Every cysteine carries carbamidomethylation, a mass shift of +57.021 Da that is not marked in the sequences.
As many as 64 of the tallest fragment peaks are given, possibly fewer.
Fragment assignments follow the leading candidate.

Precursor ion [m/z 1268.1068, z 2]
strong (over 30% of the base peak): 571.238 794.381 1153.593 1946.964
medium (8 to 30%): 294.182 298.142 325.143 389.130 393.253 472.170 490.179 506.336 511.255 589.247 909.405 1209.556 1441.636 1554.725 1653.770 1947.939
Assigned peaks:
y4	511.255
y6	794.381
y7	909.405
y10	1209.556
y12	1441.636
y13	1554.725
y14	1653.770
y17	1946.964
b4	389.130
b5	490.179
b6	589.247
b5-H2O	472.170
b6-H2O	571.238
internal VPP	294.182
internal VPPV	393.253
internal PPVVL	506.336
Possible peptides:
1. TGDDTVPPVVLTMTQADPWSNYK (confidence 0.90)
Molecular formula: C112H171N27O38S
Theoretical neutral mass: 2534.1999 Da
Matched intensity: 80%
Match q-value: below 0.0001
Measured neutral mass: 2534.199 Da

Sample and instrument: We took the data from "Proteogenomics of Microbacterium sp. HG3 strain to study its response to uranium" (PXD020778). Sample: Microbacterium sp. Experimental condition: strain: HG3. Digestion was done with trypsin. The spectra were recorded on Q Exactive HF.